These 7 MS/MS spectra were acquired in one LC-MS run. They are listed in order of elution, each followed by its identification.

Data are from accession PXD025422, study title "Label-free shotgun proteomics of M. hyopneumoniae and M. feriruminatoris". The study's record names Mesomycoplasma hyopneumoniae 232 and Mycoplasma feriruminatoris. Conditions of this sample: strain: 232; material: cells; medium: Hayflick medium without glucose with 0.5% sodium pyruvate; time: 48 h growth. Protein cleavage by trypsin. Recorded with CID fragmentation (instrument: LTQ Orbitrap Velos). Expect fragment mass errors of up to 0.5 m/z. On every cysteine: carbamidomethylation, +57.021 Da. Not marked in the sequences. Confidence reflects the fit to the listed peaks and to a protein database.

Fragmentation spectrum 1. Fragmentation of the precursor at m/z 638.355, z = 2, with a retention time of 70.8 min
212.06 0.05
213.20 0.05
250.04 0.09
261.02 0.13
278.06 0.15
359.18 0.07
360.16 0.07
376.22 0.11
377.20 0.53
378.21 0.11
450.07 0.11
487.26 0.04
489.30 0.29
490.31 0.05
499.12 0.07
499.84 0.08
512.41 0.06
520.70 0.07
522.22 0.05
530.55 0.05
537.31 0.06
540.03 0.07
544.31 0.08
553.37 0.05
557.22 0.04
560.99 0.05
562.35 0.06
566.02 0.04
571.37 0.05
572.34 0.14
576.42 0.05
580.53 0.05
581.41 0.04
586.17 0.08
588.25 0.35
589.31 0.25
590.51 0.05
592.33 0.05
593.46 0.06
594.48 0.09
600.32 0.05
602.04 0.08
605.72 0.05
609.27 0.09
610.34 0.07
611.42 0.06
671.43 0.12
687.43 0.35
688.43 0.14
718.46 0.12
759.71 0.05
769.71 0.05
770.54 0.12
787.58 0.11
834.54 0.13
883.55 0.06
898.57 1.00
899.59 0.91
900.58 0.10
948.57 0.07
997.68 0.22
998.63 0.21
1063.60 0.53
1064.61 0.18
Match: IVDNFVVLDNK
Estimated confidence: 0.90
Other contenders: none
Intensity explained: 34%
Precursor neutral mass: 1274.695 Da
Fragment ions:
212.06 0.05 "n/a"
213.20 0.05 "b2"
250.04 0.09 "n/a"
261.02 0.13 "n/a"
278.06 0.15 "n/a"
359.18 0.07 "y3-NH3"
360.16 0.07 "n/a"
376.22 0.11 "y3"
377.20 0.53 "n/a"
378.21 0.11 "n/a"
450.07 0.11 "n/a"
487.26 0.04 "n/a"
489.30 0.29 "y4"
490.31 0.05 "y4 isotope"
499.12 0.07 "n/a"
499.84 0.08 "n/a"
512.41 0.06 "n/a"
520.70 0.07 "n/a"
522.22 0.05 "n/a"
530.55 0.05 "n/a"
537.31 0.06 "n/a"
540.03 0.07 "n/a"
544.31 0.08 "n/a"
553.37 0.05 "n/a"
557.22 0.04 "n/a"
560.99 0.05 "n/a"
562.35 0.06 "n/a"
566.02 0.04 "n/a"
571.37 0.05 "n/a"
572.34 0.14 "b5-NH3"
576.42 0.05 "n/a"
580.53 0.05 "n/a"
581.41 0.04 "n/a"
586.17 0.08 "n/a"
588.25 0.35 "y5"
589.31 0.25 "n/a"
590.51 0.05 "n/a"
592.33 0.05 "n/a"
593.46 0.06 "n/a"
594.48 0.09 "n/a"
600.32 0.05 "n/a"
602.04 0.08 "n/a"
605.72 0.05 "n/a"
609.27 0.09 "n/a"
610.34 0.07 "n/a"
611.42 0.06 "n/a"
671.43 0.12 "b6-NH3"
687.43 0.35 "y6"
688.43 0.14 "b6"
718.46 0.12 "n/a"
759.71 0.05 "n/a"
769.71 0.05 "n/a"
770.54 0.12 "b7-NH3"
787.58 0.11 "b7"
834.54 0.13 "y7"
883.55 0.06 "b8-NH3"
898.57 1.00 "n/a"
899.59 0.91 "n/a"
900.58 0.10 "b8"
948.57 0.07 "y8"
997.68 0.22 "n/a"
998.63 0.21 "n/a"
1063.60 0.53 "y9"
1064.61 0.18 "y9 isotope"

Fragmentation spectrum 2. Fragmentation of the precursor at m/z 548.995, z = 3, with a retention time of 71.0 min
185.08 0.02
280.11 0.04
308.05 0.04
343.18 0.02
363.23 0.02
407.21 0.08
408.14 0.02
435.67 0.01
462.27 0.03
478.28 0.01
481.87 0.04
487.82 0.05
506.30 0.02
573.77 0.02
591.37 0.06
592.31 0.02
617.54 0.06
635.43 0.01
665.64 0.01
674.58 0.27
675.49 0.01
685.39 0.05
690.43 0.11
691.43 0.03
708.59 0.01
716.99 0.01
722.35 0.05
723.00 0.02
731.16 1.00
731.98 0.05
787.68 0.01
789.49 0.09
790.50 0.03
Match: AIINSYLGKPAGSLIK
Estimated confidence: 0.99
Other contenders: none
Intensity explained: 68%
Precursor neutral mass: 1643.963 Da
Fragment ions:
185.08 0.02 "b2"
280.11 0.04 "b3-H2O"
308.05 0.04 "n/a"
343.18 0.02 "n/a"
363.23 0.02 "n/a"
407.21 0.08 "y8++"
408.14 0.02 "n/a"
435.67 0.01 "n/a"
462.27 0.03 "n/a"
478.28 0.01 "n/a"
481.87 0.04 "n/a"
487.82 0.05 "y14+++"
506.30 0.02 "n/a"
573.77 0.02 "y11++"
591.37 0.06 "n/a"
592.31 0.02 "n/a"
617.54 0.06 "y12++"
635.43 0.01 "n/a"
665.64 0.01 "n/a"
674.58 0.27 "y13++"
675.49 0.01 "n/a"
685.39 0.05 "y7"
690.43 0.11 "n/a"
691.43 0.03 "n/a"
708.59 0.01 "n/a"
716.99 0.01 "n/a"
722.35 0.05 "n/a"
723.00 0.02 "n/a"
731.16 1.00 "y14++"
731.98 0.05 "n/a"
787.68 0.01 "n/a"
789.49 0.09 "n/a"
790.50 0.03 "n/a"

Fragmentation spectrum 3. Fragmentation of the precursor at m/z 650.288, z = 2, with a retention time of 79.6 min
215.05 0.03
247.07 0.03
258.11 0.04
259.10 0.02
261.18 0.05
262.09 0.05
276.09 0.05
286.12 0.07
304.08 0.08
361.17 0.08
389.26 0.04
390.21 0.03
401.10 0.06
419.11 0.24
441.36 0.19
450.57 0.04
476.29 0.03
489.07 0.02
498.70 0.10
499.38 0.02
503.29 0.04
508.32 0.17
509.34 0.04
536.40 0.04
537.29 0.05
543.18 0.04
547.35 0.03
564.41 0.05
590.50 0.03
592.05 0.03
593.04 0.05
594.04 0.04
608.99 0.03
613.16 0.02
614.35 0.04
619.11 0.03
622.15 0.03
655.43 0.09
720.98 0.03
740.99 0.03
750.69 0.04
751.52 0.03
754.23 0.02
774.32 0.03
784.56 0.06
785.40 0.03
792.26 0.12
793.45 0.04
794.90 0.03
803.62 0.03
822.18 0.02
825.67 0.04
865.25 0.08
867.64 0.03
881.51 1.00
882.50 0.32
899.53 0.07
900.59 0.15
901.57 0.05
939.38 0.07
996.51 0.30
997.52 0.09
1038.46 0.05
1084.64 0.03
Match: DGMDPEFFVSR
Estimated confidence: 0.99
Other contenders: none
Intensity explained: 66%
Precursor neutral mass: 1298.561 Da
Fragment ions:
215.05 0.03 "n/a"
247.07 0.03 "n/a"
258.11 0.04 "n/a"
259.10 0.02 "n/a"
261.18 0.05 "n/a"
262.09 0.05 "y2"
276.09 0.05 "a3"
286.12 0.07 "b3-H2O"
304.08 0.08 "b3"
361.17 0.08 "y3"
389.26 0.04 "n/a"
390.21 0.03 "n/a"
401.10 0.06 "b4-H2O"
419.11 0.24 "b4"
441.36 0.19 "y7++"
450.57 0.04 "n/a"
476.29 0.03 "n/a"
489.07 0.02 "n/a"
498.70 0.10 "y8++"
499.38 0.02 "n/a"
503.29 0.04 "n/a"
508.32 0.17 "y4"
509.34 0.04 "y4 isotope"
536.40 0.04 "n/a"
537.29 0.05 "n/a"
543.18 0.04 "n/a"
547.35 0.03 "n/a"
564.41 0.05 "n/a"
590.50 0.03 "n/a"
592.05 0.03 "n/a"
593.04 0.05 "n/a"
594.04 0.04 "n/a"
608.99 0.03 "n/a"
613.16 0.02 "n/a"
614.35 0.04 "n/a"
619.11 0.03 "n/a"
622.15 0.03 "n/a"
655.43 0.09 "y5"
720.98 0.03 "n/a"
740.99 0.03 "n/a"
750.69 0.04 "n/a"
751.52 0.03 "n/a"
754.23 0.02 "n/a"
774.32 0.03 "b7-H2O"
784.56 0.06 "n/a"
785.40 0.03 "n/a"
792.26 0.12 "b7"
793.45 0.04 "b7 isotope"
794.90 0.03 "n/a"
803.62 0.03 "n/a"
822.18 0.02 "n/a"
825.67 0.04 "n/a"
865.25 0.08 "n/a"
867.64 0.03 "n/a"
881.51 1.00 "y7"
882.50 0.32 "y7 isotope"
899.53 0.07 "n/a"
900.59 0.15 "n/a"
901.57 0.05 "n/a"
939.38 0.07 "b8"
996.51 0.30 "y8"
997.52 0.09 "y8 isotope"
1038.46 0.05 "b9"
1084.64 0.03 "n/a"

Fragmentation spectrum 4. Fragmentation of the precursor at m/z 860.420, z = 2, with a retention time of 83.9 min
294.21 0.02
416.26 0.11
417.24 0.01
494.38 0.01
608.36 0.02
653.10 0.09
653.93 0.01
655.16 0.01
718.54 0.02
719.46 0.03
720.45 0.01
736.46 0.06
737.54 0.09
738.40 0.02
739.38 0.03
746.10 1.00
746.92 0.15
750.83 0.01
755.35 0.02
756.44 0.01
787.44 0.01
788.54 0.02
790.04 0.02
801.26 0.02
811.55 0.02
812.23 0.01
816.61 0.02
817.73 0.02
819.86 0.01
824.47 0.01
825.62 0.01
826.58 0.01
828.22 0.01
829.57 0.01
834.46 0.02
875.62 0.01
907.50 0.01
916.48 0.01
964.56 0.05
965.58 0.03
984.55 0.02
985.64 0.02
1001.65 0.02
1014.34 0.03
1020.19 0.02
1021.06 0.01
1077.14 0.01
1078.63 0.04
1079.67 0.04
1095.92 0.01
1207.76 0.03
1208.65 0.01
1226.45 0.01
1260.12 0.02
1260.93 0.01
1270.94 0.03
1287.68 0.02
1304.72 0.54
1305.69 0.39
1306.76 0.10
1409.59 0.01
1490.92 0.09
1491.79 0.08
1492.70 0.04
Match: TQWPENLDQNSLFK
Estimated confidence: 0.99
Other contenders: none
Intensity explained: 72%
Precursor neutral mass: 1718.825 Da
Fragment ions:
294.21 0.02 "n/a"
416.26 0.11 "b3"
417.24 0.01 "b3 isotope"
494.38 0.01 "y4"
608.36 0.02 "y5"
653.10 0.09 "y11++"
653.93 0.01 "n/a"
655.16 0.01 "n/a"
718.54 0.02 "n/a"
719.46 0.03 "y6-NH3"
720.45 0.01 "y6-NH3 isotope"
736.46 0.06 "y6"
737.54 0.09 "n/a"
738.40 0.02 "n/a"
739.38 0.03 "b6-NH3"
746.10 1.00 "y12++"
746.92 0.15 "n/a"
750.83 0.01 "n/a"
755.35 0.02 "n/a"
756.44 0.01 "n/a"
787.44 0.01 "n/a"
788.54 0.02 "n/a"
790.04 0.02 "n/a"
801.26 0.02 "n/a"
811.55 0.02 "n/a"
812.23 0.01 "n/a"
816.61 0.02 "n/a"
817.73 0.02 "n/a"
819.86 0.01 "n/a"
824.47 0.01 "n/a"
825.62 0.01 "n/a"
826.58 0.01 "n/a"
828.22 0.01 "n/a"
829.57 0.01 "n/a"
834.46 0.02 "n/a"
875.62 0.01 "n/a"
907.50 0.01 "n/a"
916.48 0.01 "n/a"
964.56 0.05 "y8"
965.58 0.03 "y8 isotope"
984.55 0.02 "b8"
985.64 0.02 "n/a"
1001.65 0.02 "n/a"
1014.34 0.03 "n/a"
1020.19 0.02 "n/a"
1021.06 0.01 "n/a"
1077.14 0.01 "n/a"
1078.63 0.04 "y9"
1079.67 0.04 "y9 isotope"
1095.92 0.01 "n/a"
1207.76 0.03 "y10"
1208.65 0.01 "n/a"
1226.45 0.01 "n/a"
1260.12 0.02 "n/a"
1260.93 0.01 "n/a"
1270.94 0.03 "n/a"
1287.68 0.02 "n/a"
1304.72 0.54 "y11"
1305.69 0.39 "y11 isotope"
1306.76 0.10 "n/a"
1409.59 0.01 "n/a"
1490.92 0.09 "y12"
1491.79 0.08 "y12 isotope"
1492.70 0.04 "n/a"

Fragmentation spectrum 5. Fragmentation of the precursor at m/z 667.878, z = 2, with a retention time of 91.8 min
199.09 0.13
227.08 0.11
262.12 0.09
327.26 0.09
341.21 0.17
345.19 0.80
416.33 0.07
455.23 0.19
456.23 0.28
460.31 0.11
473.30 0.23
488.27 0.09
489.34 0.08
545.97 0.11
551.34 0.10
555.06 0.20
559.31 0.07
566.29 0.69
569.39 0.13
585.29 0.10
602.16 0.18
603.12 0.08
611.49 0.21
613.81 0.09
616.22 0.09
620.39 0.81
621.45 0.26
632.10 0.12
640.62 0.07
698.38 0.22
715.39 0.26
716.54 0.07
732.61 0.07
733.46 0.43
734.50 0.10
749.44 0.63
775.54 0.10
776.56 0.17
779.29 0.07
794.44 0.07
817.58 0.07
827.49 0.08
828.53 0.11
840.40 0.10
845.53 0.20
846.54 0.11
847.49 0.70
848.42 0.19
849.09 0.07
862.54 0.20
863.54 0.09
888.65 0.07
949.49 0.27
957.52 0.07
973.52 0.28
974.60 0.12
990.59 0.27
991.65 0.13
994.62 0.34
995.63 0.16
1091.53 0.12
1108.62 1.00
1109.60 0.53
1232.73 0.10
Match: LINFNLFQPTK
Estimated confidence: 0.99
Other contenders: none
Intensity explained: 67%
Precursor neutral mass: 1333.741 Da
Fragment ions:
199.09 0.13 "n/a"
227.08 0.11 "b2"
262.12 0.09 "n/a"
327.26 0.09 "y3-H2O"
341.21 0.17 "b3"
345.19 0.80 "y3"
416.33 0.07 "n/a"
455.23 0.19 "n/a"
456.23 0.28 "y4-NH3"
460.31 0.11 "a4"
473.30 0.23 "y4"
488.27 0.09 "b4"
489.34 0.08 "n/a"
545.97 0.11 "n/a"
551.34 0.10 "n/a"
555.06 0.20 "y9++"
559.31 0.07 "n/a"
566.29 0.69 "n/a"
569.39 0.13 "n/a"
585.29 0.10 "b5-NH3"
602.16 0.18 "n/a"
603.12 0.08 "n/a"
611.49 0.21 "y10++"
613.81 0.09 "n/a"
616.22 0.09 "n/a"
620.39 0.81 "y5"
621.45 0.26 "y5 isotope"
632.10 0.12 "n/a"
640.62 0.07 "n/a"
698.38 0.22 "b6-NH3"
715.39 0.26 "b6"
716.54 0.07 "b6 isotope"
732.61 0.07 "n/a"
733.46 0.43 "y6"
734.50 0.10 "y6 isotope"
749.44 0.63 "n/a"
775.54 0.10 "n/a"
776.56 0.17 "n/a"
779.29 0.07 "n/a"
794.44 0.07 "n/a"
817.58 0.07 "n/a"
827.49 0.08 "n/a"
828.53 0.11 "n/a"
840.40 0.10 "n/a"
845.53 0.20 "b7-NH3"
846.54 0.11 "b7-NH3 isotope"
847.49 0.70 "y7"
848.42 0.19 "y7 isotope"
849.09 0.07 "n/a"
862.54 0.20 "b7"
863.54 0.09 "b7 isotope"
888.65 0.07 "n/a"
949.49 0.27 "n/a"
957.52 0.07 "n/a"
973.52 0.28 "b8-NH3"
974.60 0.12 "b8-NH3 isotope"
990.59 0.27 "b8"
991.65 0.13 "b8 isotope"
994.62 0.34 "y8"
995.63 0.16 "y8 isotope"
1091.53 0.12 "n/a"
1108.62 1.00 "y9"
1109.60 0.53 "y9 isotope"
1232.73 0.10 "n/a"

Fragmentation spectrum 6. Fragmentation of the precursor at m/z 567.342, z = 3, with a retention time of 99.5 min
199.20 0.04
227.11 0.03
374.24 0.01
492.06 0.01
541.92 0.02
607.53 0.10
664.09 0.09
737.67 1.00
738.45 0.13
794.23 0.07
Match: IIFLIELEQLQGRK
Estimated confidence: 0.90
Other contenders: none
Intensity explained: 90%
Precursor neutral mass: 1699.004 Da
Fragment ions:
199.20 0.04 "a2"
227.11 0.03 "b2"
374.24 0.01 "b3"
492.06 0.01 "n/a"
541.92 0.02 "n/a"
607.53 0.10 "y10++"
664.09 0.09 "y11++"
737.67 1.00 "y12++"
738.45 0.13 "n/a"
794.23 0.07 "y13++"

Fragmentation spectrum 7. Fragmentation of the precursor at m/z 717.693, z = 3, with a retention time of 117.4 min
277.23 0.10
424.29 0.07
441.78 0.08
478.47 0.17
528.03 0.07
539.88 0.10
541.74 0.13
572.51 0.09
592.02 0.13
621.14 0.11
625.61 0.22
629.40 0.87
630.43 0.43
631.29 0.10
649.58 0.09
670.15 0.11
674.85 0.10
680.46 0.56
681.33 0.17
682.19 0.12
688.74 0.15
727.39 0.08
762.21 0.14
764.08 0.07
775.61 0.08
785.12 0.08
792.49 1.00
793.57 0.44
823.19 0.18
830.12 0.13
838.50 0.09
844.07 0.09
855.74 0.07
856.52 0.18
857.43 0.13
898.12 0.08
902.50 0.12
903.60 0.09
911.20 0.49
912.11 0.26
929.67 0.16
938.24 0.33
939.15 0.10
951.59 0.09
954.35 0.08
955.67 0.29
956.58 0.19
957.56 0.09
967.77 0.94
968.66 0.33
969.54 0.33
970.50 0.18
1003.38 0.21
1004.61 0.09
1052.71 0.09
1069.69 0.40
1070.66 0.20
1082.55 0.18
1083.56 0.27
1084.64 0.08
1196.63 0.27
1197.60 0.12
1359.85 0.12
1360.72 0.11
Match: FEFSSEELLNYYGQLLAK
Estimated confidence: 0.99
Other contenders: none
Intensity explained: 66%
Precursor neutral mass: 2150.057 Da
Fragment ions:
277.23 0.10 "b2"
424.29 0.07 "b3"
441.78 0.08 "n/a"
478.47 0.17 "y8++"
528.03 0.07 "n/a"
539.88 0.10 "n/a"
541.74 0.13 "n/a"
572.51 0.09 "y5"
592.02 0.13 "y10++"
621.14 0.11 "n/a"
625.61 0.22 "n/a"
629.40 0.87 "y6"
630.43 0.43 "y6 isotope"
631.29 0.10 "n/a"
649.58 0.09 "n/a"
670.15 0.11 "n/a"
674.85 0.10 "n/a"
680.46 0.56 "b11++"
681.33 0.17 "n/a"
682.19 0.12 "n/a"
688.74 0.15 "n/a"
727.39 0.08 "b6"
762.21 0.14 "b12++"
764.08 0.07 "n/a"
775.61 0.08 "n/a"
785.12 0.08 "n/a"
792.49 1.00 "y7"
793.57 0.44 "y7 isotope"
823.19 0.18 "n/a"
830.12 0.13 "n/a"
838.50 0.09 "b7-H2O"
844.07 0.09 "n/a"
855.74 0.07 "y15-H2O++"
856.52 0.18 "b7"
857.43 0.13 "n/a"
898.12 0.08 "n/a"
902.50 0.12 "n/a"
903.60 0.09 "n/a"
911.20 0.49 "b15++"
912.11 0.26 "n/a"
929.67 0.16 "n/a"
938.24 0.33 "y16++"
939.15 0.10 "n/a"
951.59 0.09 "b8-H2O"
954.35 0.08 "n/a"
955.67 0.29 "y8"
956.58 0.19 "y8 isotope"
957.56 0.09 "n/a"
967.77 0.94 "b16++"
968.66 0.33 "n/a"
969.54 0.33 "b8"
970.50 0.18 "b8 isotope"
1003.38 0.21 "b17++"
1004.61 0.09 "n/a"
1052.71 0.09 "n/a"
1069.69 0.40 "y9"
1070.66 0.20 "y9 isotope"
1082.55 0.18 "b9"
1083.56 0.27 "n/a"
1084.64 0.08 "n/a"
1196.63 0.27 "b10"
1197.60 0.12 "b10 isotope"
1359.85 0.12 "n/a"
1360.72 0.11 "n/a"